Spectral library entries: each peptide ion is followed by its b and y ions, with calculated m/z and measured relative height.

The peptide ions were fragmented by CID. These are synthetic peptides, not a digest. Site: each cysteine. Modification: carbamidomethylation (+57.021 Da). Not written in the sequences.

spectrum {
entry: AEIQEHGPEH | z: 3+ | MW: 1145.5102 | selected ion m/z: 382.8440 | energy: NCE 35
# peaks
156.077 | 2 "y1"; 201.087 | 14 "b2";
353.151 | 2 "y6^2"; 417.180 | 6 "y7^2";
439.194 | 1 "y4"; 473.723 | 100 "y8^2";
538.244 | 8 "y9^2"
}

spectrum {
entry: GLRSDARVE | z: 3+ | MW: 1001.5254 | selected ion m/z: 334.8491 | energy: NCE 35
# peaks
148.060 | 7 "y1"; 164.111 | 2 "b3^2";
171.113 | 9 "b2"; 237.637 | 4 "y4^2";
247.129 | 5 "y2"; 265.140 | 16 "b5^2";
295.151 | 2 "y5^2"; 300.659 | 8 "b6^2";
327.214 | 4 "b3"; 378.709 | 11 "b7^2";
403.230 | 12 "y3"; 414.246 | 4 "b4";
416.717 | 100 "y7^2"; 428.243 | 20 "b8^2";
473.259 | 2 "y8^2"; 474.267 | 15 "y4";
529.273 | 3 "b5"
}

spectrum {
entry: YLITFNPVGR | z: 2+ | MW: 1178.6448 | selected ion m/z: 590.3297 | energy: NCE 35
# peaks
232.140 | 5 "y2"; 277.155 | 64 "b2";
345.190 | 8 "y6^2"; 390.239 | 20 "b3";
428.262 | 37 "y4"; 452.256 | 34 "y8^2";
491.286 | 15 "b4"; 508.798 | 4 "y9^2";
542.305 | 44 "y5"; 638.355 | 10 "b5";
689.373 | 49 "y6"; 752.398 | 10 "b6";
790.421 | 100 "y7"; 903.505 | 82 "y8";
948.519 | 3 "b8"; 1016.589 | 1 "y9"
}

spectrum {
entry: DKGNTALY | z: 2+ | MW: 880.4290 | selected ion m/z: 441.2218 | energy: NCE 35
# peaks
182.081 | 56 "y1"; 244.129 | 2 "b2";
294.143 | 2 "b6^2"; 295.165 | 17 "y2";
350.685 | 13 "b7^2"; 366.202 | 2 "y3";
383.708 | 1 "y7^2"; 415.194 | 8 "b4";
467.250 | 6 "y4"; 516.241 | 3 "b5";
587.278 | 20 "b6"; 638.314 | 6 "y6";
700.362 | 100 "b7"
}

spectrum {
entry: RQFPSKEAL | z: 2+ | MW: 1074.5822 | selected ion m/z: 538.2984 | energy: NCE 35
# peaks
203.139 | 6 "y2"; 285.167 | 8 "b2";
308.664 | 2 "b5^2"; 332.182 | 2 "y3";
372.711 | 2 "b6^2"; 432.235 | 75 "b3";
437.233 | 82 "b7^2"; 460.277 | 9 "y4";
472.751 | 100 "b8^2"; 529.288 | 59 "b4";
547.309 | 3 "y5"; 616.320 | 32 "b5";
644.361 | 17 "y6"; 744.415 | 56 "b6";
791.430 | 3 "y7"; 873.458 | 15 "b7";
919.488 | 1 "y8"; 944.495 | 1 "b8"
}

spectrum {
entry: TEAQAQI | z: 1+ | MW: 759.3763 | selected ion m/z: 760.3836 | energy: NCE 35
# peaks
231.098 | 4 "b2"; 260.160 | 3 "y2";
302.135 | 7 "b3"; 331.198 | 6 "y3";
430.193 | 30 "b4"; 459.256 | 10 "y4";
501.230 | 56 "b5"; 530.293 | 30 "y5";
629.289 | 100 "b6"; 659.336 | 1 "y6"
}

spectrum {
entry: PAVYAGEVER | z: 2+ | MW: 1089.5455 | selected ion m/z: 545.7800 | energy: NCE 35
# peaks
169.097 | 22 "b2"; 175.119 | 2 "y1";
268.166 | 34 "b3"; 304.162 | 3 "y2";
403.230 | 28 "y3"; 431.229 | 18 "b4";
461.735 | 2 "y8^2"; 497.254 | 1 "y9^2";
502.266 | 31 "b5"; 532.273 | 6 "y4";
559.287 | 2 "b6"; 589.294 | 72 "y5";
660.331 | 68 "y6"; 688.330 | 5 "b7";
787.398 | 2 "b8"; 823.394 | 100 "y7";
916.441 | 4 "b9"; 922.463 | 60 "y8";
993.500 | 14 "y9"
}